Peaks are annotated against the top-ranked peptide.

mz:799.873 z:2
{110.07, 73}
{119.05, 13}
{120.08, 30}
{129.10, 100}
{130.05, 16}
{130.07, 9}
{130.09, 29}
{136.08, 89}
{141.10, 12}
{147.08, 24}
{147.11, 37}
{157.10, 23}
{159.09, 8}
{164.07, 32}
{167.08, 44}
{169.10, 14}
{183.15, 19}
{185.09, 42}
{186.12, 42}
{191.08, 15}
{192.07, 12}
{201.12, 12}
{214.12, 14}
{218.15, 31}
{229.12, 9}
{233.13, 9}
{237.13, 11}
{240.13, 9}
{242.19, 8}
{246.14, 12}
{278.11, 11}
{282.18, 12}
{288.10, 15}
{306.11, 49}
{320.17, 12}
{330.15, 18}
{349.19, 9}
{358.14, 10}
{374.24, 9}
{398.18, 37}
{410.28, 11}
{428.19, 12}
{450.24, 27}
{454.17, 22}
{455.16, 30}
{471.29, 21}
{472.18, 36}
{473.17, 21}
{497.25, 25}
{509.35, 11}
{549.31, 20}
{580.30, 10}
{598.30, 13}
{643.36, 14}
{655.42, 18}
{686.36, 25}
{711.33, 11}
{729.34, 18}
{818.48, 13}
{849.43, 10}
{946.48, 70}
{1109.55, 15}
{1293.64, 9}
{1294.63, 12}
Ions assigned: 110.07 -> imm H, 129.10 -> y1-H2O, 130.09 -> y1-NH3, 136.08 -> imm Y, 147.11 -> y1, 157.10 -> int. PS-CO, 164.07 -> a1, 167.08 -> int. PS-H2O, 185.09 -> int. PS, 192.07 -> b1, 201.12 -> y2-NH3, 218.15 -> y2, 237.13 -> int. HV, 278.11 -> a2, 288.10 -> b2-H2O, 306.11 -> b2, 349.19 -> y3, 398.18 -> int. PYH, 450.24 -> y4, 472.18 -> b4-H2O, 473.17 -> b4-NH3, 497.25 -> int. PYHV, 549.31 -> y5, 686.36 -> y6, 729.34 -> int. PYHVTM, 849.43 -> y7, 946.48 -> y8, 1109.55 -> y9, 1293.64 -> y11
First choice: (fo)-YNPSYPYHVTMAK, 90%
PTMs: formylation on the N-terminus
Elemental formula: C74H103N17O21S
Theoretical neutral mass: 1597.7235 Da
Matched intensity: 64%
Bond coverage: 11 of 12
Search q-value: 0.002
Residues whose order the peaks leave open: P3-S4

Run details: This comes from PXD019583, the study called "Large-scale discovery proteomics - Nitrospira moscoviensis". The biological material was derived from Nitrospira moscoviensis. Conditions of this sample: strain: M-1; genome: NZ_CP011801.1; material: cells; medium: NOB mineral salts medium with nitrite; setting: membrane bioreactor, steady state; extract: membrane protein fraction (DDM solubilised). Enzyme used for proteolysis: trypsin. Instrument used: Q Exactive.